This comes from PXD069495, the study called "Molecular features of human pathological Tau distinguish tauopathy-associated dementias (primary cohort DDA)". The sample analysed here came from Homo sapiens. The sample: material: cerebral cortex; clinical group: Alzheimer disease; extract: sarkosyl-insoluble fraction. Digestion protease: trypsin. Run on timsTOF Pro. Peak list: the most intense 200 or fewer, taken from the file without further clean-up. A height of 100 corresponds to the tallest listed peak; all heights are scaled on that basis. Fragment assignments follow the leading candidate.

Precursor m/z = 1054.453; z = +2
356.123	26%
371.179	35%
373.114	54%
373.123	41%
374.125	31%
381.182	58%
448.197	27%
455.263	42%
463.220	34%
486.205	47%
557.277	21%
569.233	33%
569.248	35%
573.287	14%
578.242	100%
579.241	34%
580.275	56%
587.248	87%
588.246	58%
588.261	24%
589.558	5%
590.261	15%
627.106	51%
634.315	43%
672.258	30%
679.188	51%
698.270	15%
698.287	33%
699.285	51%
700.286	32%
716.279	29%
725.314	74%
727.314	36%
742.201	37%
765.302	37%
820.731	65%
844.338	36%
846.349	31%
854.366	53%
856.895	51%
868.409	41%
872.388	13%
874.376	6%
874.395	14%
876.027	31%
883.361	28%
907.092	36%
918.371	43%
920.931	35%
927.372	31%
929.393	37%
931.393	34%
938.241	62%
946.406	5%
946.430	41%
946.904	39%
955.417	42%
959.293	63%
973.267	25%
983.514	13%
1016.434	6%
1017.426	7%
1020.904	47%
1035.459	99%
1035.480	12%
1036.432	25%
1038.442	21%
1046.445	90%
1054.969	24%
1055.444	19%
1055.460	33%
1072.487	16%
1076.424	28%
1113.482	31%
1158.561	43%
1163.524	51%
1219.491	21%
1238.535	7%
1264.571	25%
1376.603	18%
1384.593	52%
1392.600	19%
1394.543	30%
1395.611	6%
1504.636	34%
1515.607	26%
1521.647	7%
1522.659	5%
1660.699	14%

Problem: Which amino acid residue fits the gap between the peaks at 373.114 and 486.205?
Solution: Subtraction gives 113.091, which matches the residue mass of leucine or isoleucine (L/I) (113.084).

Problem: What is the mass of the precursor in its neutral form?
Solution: Mass (neutral) 2106.891 Da, computed as (m/z − 1.00728) × 2.

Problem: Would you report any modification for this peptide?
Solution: Yes, it carries cyclisation to pyroglutamate on the N-terminus and propionamide on C3.

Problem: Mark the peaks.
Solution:
463.220	y4
578.242	y5
725.314	y6
872.388	y7
1035.459	y8
1163.524	y9
1264.571	y10
1392.600	y11
1521.647	y12
868.409	y14++
955.417	y15++
373.114	b3
486.205	b4
587.248	b5
716.279	b6
844.338	b7
854.366	y7-H2O
1017.426	y8-H2O
1504.636	y12-NH3
946.406	y15-H2O++
946.904	y15-NH3++
569.233	b5-H2O
698.287	b6-H2O
927.372	b8-H2O
1219.491	b10-NH3
579.241	y5 M+1
588.246	b5 M+1
1522.659	y12 M+1

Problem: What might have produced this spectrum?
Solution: [Gln->pyro-Glu]-QSC[Propionamide]ITEQTQYFFDNDSK (prob. 99%)